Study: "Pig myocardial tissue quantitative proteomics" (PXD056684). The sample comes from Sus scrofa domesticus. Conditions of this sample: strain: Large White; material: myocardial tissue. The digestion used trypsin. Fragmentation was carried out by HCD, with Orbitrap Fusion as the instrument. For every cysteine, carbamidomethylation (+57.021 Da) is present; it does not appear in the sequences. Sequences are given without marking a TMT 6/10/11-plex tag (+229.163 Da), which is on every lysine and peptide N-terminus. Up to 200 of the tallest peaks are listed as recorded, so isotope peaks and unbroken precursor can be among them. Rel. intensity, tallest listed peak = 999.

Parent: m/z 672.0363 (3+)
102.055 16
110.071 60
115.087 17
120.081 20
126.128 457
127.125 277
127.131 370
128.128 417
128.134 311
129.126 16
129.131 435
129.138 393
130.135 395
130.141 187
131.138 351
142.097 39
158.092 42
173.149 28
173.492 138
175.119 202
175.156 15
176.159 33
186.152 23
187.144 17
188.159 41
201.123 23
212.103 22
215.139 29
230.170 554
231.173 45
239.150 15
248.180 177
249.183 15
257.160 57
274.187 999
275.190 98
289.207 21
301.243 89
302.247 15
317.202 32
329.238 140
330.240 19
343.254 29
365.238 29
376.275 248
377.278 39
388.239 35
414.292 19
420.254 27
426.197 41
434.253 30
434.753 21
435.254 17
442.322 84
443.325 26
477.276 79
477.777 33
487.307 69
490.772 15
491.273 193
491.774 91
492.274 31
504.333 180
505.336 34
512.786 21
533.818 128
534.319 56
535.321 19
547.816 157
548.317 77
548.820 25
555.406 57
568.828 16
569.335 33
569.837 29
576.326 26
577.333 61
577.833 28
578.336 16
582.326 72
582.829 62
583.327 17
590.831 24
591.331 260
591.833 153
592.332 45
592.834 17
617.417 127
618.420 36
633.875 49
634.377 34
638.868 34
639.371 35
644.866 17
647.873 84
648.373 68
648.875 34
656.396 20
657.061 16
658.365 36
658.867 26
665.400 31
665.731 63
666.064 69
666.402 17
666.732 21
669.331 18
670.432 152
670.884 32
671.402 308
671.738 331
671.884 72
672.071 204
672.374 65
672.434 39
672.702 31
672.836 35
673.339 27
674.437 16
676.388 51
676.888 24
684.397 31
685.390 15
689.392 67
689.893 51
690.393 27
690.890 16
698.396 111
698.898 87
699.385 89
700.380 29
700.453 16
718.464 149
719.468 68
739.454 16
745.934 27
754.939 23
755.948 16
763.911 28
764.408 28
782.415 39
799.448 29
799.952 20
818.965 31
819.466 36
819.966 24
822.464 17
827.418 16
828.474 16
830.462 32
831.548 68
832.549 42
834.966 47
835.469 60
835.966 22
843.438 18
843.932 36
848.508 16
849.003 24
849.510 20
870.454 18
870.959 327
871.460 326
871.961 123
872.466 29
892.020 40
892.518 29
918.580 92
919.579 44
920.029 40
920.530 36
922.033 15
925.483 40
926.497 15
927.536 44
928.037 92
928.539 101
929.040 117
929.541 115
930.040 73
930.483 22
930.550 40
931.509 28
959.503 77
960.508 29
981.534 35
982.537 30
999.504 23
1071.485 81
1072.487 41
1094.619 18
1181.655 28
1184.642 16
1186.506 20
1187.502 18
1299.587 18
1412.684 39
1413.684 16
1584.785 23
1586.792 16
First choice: VILDCELSRPNVDVR (confident)
Calculated mass: 2013.0880 Da; Error: -0.5 ppm; Explained intensity: 48%; Cleavages seen: 10 of 14; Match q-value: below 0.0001; Stretches of unproven order: L7-R9, P10-N11, V12-D13
Ion assignments: 102.055 E immonium, 126.128 tag reporter, 127.125 tag reporter, 127.131 tag reporter, 128.128 tag reporter, 128.134 tag reporter, 129.126 tag reporter, 129.131 tag reporter, 129.138 tag reporter, 130.135 tag reporter, 130.141 tag reporter, 131.138 tag reporter, 158.092 y_1-NH3, 175.119 y_1, 230.170 whole tag, 231.173 whole tag M+1, 257.160 y_2-NH3, 274.187 y_2, 275.190 y_2 M+1, 301.243 a_1, 302.247 a_1 M+1, 329.238 b_1, 330.240 b_1 M+1, 426.197 internal PNVD, 442.322 b_2, 443.325 b_2 M+1, 555.406 b_3, 658.365 b_9++, 658.867 b_9++ M+1, 670.432 b_4, 763.911 b_11++, 764.408 b_11++ M+1, 830.462 b_5, 843.438 y_14++, 870.959 b_13++, 871.460 b_13++ M+1, 871.961 b_13++ M+2, 872.466 b_13++ M+3, 925.483 y_8-NH3, 931.509 a_6, 959.503 b_6, 960.508 b_6 M+1, 1184.642 y_10